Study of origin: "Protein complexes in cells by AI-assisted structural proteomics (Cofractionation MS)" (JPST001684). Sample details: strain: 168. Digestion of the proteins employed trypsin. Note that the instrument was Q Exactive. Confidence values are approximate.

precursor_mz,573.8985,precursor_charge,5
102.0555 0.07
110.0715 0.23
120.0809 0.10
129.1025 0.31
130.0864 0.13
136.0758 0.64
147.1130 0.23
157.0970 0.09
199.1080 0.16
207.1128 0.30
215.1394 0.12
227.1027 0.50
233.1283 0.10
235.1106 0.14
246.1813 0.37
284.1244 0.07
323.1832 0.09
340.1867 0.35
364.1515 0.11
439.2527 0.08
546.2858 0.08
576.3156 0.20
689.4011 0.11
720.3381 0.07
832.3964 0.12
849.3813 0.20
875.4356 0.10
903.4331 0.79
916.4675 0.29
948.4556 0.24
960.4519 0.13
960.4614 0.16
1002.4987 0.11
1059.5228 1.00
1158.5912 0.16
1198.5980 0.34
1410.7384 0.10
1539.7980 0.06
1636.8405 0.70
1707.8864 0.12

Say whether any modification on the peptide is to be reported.
No, none.

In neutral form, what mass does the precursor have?
Subtract 1.00728 from the m/z and multiply the result by 5: 2864.456 Da.

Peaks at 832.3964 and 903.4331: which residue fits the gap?
Measured gap 71.0367 versus residue mass 71.0371: a match to alanine (A).

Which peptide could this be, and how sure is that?
1) KGHPEPEGAVGVAPEIVHLVETEEDVK (0.99)

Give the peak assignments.
1059.5228 [b11+], 903.4331 [b9+], 1636.8405 [y14+], 227.1027 [PE internal], 246.1813 [y2+], 340.1867 [PEI internal], 1198.5980 [y10+], 129.1025 [y1-H2O+], 948.4556 [y8+], 110.0715 [H immonium], 147.1130 [y1+], 576.3156 [PEIVH internal], 849.3813 [y7+], 1158.5912 [b12+], 199.1080 [PE-CO internal], 130.0864 [y1-NH3+], 1707.8864 [y15+], 832.3964 [b8+], 689.4011 [PEIVHL internal], 1002.4987 [b10+], 875.4356 [a9+], 1410.7384 [y12+], 157.0970 [VG internal], 323.1832 [b3+], 439.2527 [PEIV internal], 546.2858 [y14+++], 284.1244 [PEG internal], 720.3381 [y6+], 102.0555 [E immonium], 1539.7980 [y13+]

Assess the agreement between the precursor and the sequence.
The error is +0.2 ppm relative to the theoretical m/z of 573.8984.

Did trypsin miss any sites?
n = 1; after K1.

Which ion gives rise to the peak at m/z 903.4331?
For m/z 903.4331, the assignment is b9+: the first 9 residues (KGHPEPEGA), charge 1+.

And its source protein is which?
4-hydroxy-3-methylbut-2-enyl diphosphate reductase (ispH, P54473), residues 129 to 155.